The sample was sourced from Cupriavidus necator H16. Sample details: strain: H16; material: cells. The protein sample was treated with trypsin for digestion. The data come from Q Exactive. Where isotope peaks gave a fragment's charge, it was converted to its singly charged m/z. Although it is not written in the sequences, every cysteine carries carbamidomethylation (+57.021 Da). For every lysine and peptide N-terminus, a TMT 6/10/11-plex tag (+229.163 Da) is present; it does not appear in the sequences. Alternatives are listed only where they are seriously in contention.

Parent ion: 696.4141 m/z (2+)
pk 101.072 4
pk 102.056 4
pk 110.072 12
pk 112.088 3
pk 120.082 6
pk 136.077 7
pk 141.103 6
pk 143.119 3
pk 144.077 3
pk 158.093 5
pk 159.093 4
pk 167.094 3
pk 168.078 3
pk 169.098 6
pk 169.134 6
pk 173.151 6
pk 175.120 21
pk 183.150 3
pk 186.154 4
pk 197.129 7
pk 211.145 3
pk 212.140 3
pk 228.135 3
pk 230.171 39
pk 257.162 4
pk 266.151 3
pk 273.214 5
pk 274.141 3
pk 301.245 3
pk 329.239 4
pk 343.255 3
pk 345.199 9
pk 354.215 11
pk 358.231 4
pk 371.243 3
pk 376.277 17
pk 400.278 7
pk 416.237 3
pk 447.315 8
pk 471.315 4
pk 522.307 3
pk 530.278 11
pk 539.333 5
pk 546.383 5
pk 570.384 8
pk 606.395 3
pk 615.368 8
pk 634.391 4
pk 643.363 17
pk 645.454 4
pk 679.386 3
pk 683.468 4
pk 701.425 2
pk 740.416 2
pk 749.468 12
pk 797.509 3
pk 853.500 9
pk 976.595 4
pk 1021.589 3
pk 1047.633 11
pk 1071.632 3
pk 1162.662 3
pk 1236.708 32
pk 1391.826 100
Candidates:
1. DAGGIPLPAPVR - 99%
Mass error: +0.1 ppm | Matched intensity: 57% | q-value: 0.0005 | Taxon: Cupriavidus necator | Residues the ladder does not order: P8-A9, P10-V11
Interpreted peaks: 1391.826 = precursor, 230.171 = tag ion, 175.120 = y_1, 643.363 = b_5, 749.468 = y_7, 530.278 = b_4, 1047.633 = y_11, 354.215 = y_3-NH3, 345.199 = b_1, 853.500 = b_7, 615.368 = a_5, 539.333 = y_5, 158.093 = y_1-NH3, 257.162 = y_2-NH3, 976.595 = y_10, 112.088 = immonium R-NH3, 522.307 = y_5-NH3, 266.151 = int(PAP), 371.243 = y_3, 228.135 = int(GGI), 416.237 = b_2, 1021.589 = b_9, 740.416 = b_6